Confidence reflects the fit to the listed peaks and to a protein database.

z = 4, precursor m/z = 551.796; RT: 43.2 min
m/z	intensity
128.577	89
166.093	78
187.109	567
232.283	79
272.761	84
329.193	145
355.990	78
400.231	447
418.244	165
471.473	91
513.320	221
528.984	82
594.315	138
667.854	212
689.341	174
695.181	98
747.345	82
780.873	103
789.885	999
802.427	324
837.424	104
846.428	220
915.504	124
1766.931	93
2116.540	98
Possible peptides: {"RIPISSDRDFFEDLLAAT(-h2o)R": 0.40, "something unlisted": 0.60}
Observed mass: 2203.155 Da
Labelled peaks:
  329.193 y3
  400.231 y4
  513.320 y5
  594.315 b10²⁺
  667.854 b11²⁺
  780.873 b13-H2O²⁺
  789.885 b13²⁺
  837.424 b14-H2O²⁺
  846.428 b14²⁺

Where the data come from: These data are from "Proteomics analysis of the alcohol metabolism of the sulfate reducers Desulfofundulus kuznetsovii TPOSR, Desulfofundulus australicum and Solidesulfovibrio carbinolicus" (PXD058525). Sample details: material: cells; genotype: wild type; treatment: electron donor: methanol; dose: 20 mM; medium: sulfate basal medium with cobalt and vitamin B12; time: mid-exponential phase. For digestion, trypsin was used. The fragmentation method was HCD, and the measurements were made on Orbitrap Exploris 480.